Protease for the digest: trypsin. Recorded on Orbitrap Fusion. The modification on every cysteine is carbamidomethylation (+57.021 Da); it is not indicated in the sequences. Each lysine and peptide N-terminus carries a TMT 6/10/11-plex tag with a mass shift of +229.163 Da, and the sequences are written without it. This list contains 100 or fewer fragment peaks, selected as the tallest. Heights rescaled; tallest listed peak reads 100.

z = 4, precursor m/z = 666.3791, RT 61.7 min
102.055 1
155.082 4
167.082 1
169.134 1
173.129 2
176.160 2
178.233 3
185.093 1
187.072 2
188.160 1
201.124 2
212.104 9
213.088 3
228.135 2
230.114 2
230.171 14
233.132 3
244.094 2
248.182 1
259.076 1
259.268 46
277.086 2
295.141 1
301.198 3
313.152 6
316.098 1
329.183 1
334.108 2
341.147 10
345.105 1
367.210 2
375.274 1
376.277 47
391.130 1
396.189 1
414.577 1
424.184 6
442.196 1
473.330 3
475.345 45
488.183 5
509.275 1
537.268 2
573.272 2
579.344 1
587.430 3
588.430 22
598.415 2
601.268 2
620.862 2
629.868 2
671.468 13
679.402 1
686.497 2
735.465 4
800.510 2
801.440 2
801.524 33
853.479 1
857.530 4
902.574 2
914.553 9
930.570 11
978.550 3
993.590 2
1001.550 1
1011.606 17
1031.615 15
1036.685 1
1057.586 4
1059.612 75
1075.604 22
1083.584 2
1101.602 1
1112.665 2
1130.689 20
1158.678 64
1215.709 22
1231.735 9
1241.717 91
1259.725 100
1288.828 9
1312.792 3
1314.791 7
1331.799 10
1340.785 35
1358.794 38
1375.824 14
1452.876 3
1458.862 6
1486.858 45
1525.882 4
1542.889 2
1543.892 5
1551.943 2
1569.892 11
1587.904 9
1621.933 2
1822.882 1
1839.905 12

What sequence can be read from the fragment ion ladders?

At charge 4+, a precursor m/z of 666.3791 gives a neutral mass of 2661.487 Da.

y series, read from the C-terminus, starting from water plus a proton (19.018):
y1 376.277: +357.259 = K(+229.16)
y2 475.345: +99.068 = V
y3 588.430: +113.085 = L/I
y4 735.465: +147.035 = M(+15.99)
y? 978.550: +243.085 = a mass that would fit D + Q, or E + N, or G + W
y? 1075.604: +97.054 = P
Intact peptide (MH+) less the final y ion: 1586.89 = an unresolved gap

b ladder as read from the N-terminus, with a proton (1.007) as the base:
b1 587.430: +586.423 = K(+229.16) with the terminal +229.16
b2 686.497: +99.067 = V
b3 801.524: +115.027 = D
b4 930.570: +129.046 = E
b5 1059.612: +129.042 = E
b6 1158.678: +99.066 = V
b7 1259.725: +101.047 = T
b8 1358.794: +99.069 = V
b9 1486.858: +128.064 = Q
b10 1587.904: +101.046 = T

Together the steps give KVDEEVTVQTP<243.085>M[Oxidation]LVK, with each open stretch written as its mass. I and L are not distinguished.

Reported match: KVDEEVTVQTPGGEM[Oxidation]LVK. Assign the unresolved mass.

GGE weighs 243.086, for the gap of 243.085.
The whole peptide comes to 2661.487 Da, against 2661.487 measured.

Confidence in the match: 99%
Peak identities: 1259.725 [b7], 1241.717 [b7-H2O], 1059.612 [b5], 1158.678 [b6], 376.277 [y1], 475.345 [y2], 1486.858 [b9], 1358.794 [b8], 1340.785 [b8-H2O], 801.524 [b3], 588.430 [y3], 1075.604 [y8], 1130.689 [a6], 1011.606 [y8-CH4SO], 1031.615 [a5], 230.171 [whole tag], 671.468 [y4-CH4SO], 930.570 [b4], 1569.892 [b10-H2O], 341.147 [int. PGGE], 1231.735 [a7], 914.553 [y7-CH4SO], 1587.904 [b10], 212.104 [int. PGG], 313.152 [int. TPGG], 1458.862 [a9], 488.183 [int. PGGEM[Oxidation]], 155.082 [int. PG], 735.465 [y4], 1057.586 [y8-H2O], 857.530 [y6-CH4SO], 978.550 [y7], 587.430 [b1], 334.108 [int. GEM[Oxidation]], 800.510 [y5-CH4SO], 230.114 [int. QT], 902.574 [a4], 277.086 [int. EM[Oxidation]], 173.129 [int. VT-CO], 201.124 [int. VT], 686.497 [b2], 601.268 [int. PGGEM[Oxidation]L], 187.072 [int. GE], 228.135 [int. VQ], 244.094 [int. GGE], 259.076 [int. EM[Oxidation]-H2O], 102.055 [immonium E], 391.130 [int. GGEM[Oxidation]], 316.098 [int. GEM[Oxidation]-H2O], 329.183 [int. TVQ]